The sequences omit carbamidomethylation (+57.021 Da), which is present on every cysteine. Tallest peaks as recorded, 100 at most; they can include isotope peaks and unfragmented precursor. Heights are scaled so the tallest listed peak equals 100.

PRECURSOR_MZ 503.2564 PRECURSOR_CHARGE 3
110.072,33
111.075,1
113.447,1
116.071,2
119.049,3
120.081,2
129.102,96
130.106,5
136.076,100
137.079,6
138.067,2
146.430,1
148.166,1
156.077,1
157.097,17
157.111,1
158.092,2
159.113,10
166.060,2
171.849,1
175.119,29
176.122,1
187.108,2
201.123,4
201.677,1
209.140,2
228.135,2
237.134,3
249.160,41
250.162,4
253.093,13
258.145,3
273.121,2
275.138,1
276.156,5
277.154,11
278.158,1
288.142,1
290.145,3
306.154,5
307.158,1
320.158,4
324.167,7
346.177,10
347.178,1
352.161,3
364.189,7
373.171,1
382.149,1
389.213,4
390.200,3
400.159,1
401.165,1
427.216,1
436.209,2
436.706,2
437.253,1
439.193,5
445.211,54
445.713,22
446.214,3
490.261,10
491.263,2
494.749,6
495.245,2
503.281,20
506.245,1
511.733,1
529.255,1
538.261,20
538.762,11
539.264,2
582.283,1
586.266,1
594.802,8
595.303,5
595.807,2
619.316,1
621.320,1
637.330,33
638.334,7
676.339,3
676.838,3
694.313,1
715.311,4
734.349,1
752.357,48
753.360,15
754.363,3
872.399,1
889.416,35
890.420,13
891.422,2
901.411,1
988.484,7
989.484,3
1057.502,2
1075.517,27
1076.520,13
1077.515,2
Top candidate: GVYISVHDFTVDR, high
PTMs: none; Elemental formula: C68H102N18O21; Bond coverage: 11 of 12; Observed mass: 1506.747 Da
Ion assignments: immonium H (110.072); immonium H iso1 (111.075); immonium F (120.081); a2+ (129.102); a2+ iso1 (130.106); immonium Y (136.076); immonium Y iso1 (137.079); b2+ (157.097); y1-NH3+ (158.092); int SV-CO (159.113); y1+ (175.119); y1+ iso1 (176.122); int SV (187.108); int IS (201.123); int VH-CO (209.140); int VH (237.134); int YI-CO (249.160); int YI-CO iso1 (250.162); int HD (253.093); y2-NH3+ (273.121); int YI (277.154); int YI iso1 (278.158); y2+ (290.145); int SVH-H2O (306.154); int SVH-H2O iso1 (307.158); b3+ (320.158); int SVH (324.167); int YIS-H2O (346.177); int YIS-H2O iso1 (347.178); int VHD (352.161); int YIS (364.189); y3+ (389.213); int HDF (400.159); b8-H2O++ (427.216); y7-H2O++ (436.209); y7-H2O++ iso1 (436.706); int ISVH (437.253); int SVHD (439.193); y7++ (445.211); y7++ iso1 (445.713); y7++ iso2 (446.214); y4+ (490.261); y4+ iso1 (491.263); y8++ (494.749); y9-H2O++ (529.255); y9++ (538.261); y9++ iso1 (538.762); y9++ iso2 (539.264); y10++ (594.802); y10++ iso1 (595.303); y10++ iso2 (595.807); y5-H2O+ (619.316); y5+ (637.330); y5+ iso1 (638.334); y11++ (676.339); y11++ iso1 (676.838); y6-H2O+ (734.349); y6+ (752.357); y6+ iso1 (753.360); y6+ iso2 (754.363); y7+ (889.416); y7+ iso1 (890.420); y7+ iso2 (891.422); y8+ (988.484); y8+ iso1 (989.484); y9-H2O+ (1057.502); y9+ (1075.517); y9+ iso1 (1076.520); y9+ iso2 (1077.515)

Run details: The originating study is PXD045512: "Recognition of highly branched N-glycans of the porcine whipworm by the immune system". Taxon: Trichuris suis. The study characterises N-glycans of the porcine whipworm Trichuris suis and tests their recognition by lectins, C-reactive protein and infected pig sera using a natural glycan microarray. The deposited LC-MS/MS run is a proteomic identification of a selected SDS-PAGE gel band from worm material. Protein cleavage by trypsin. Data acquired on Q Exactive.